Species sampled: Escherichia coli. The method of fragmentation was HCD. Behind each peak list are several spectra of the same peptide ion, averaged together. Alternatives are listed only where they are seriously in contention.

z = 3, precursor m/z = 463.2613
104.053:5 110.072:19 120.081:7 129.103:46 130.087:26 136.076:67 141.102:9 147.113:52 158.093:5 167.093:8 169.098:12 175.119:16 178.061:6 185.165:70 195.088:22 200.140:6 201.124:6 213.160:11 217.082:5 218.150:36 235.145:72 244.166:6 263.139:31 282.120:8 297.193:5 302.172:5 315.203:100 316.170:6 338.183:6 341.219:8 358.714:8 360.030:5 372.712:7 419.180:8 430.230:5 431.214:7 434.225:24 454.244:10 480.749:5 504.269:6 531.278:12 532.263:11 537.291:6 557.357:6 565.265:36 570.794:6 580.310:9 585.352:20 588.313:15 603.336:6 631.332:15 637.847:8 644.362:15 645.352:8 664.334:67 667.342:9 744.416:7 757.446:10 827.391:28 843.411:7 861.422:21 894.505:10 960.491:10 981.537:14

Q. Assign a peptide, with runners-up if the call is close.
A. LVGHSHLLTDPAK [99%]

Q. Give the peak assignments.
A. 110.072 [immonium H], 129.103 [y1-H2O], 130.087 [y1-NH3], 141.102 [internal PA-CO], 147.113 [y1], 167.093 [internal GH-CO], 169.098 [internal PA], 185.165 [a2], 195.088 [internal GH], 200.140 [y2-H2O], 201.124 [y2-NH3], 213.160 [b2], 217.082 [internal TD], 218.150 [y2], 282.120 [internal GHS], 297.193 [y3-H2O], 315.203 [y3], 316.170 [b6++], 338.183 [internal SHL], 372.712 [b7++], 419.180 [internal GHSH], 430.230 [y4], 531.278 [y5], 537.291 [b10++], 588.313 [y11++], 603.336 [a6], 631.332 [b6], 637.847 [y12++], 644.362 [y6], 744.416 [b7], 757.446 [y7], 894.505 [y8], 981.537 [y9]

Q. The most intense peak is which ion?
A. m/z 315.203 is identified as y3, representing the last 3 residues (PAK), charge 1+.

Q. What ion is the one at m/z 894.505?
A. It is y8 at m/z 894.505: the last 8 residues (HLLTDPAK), charge 1+.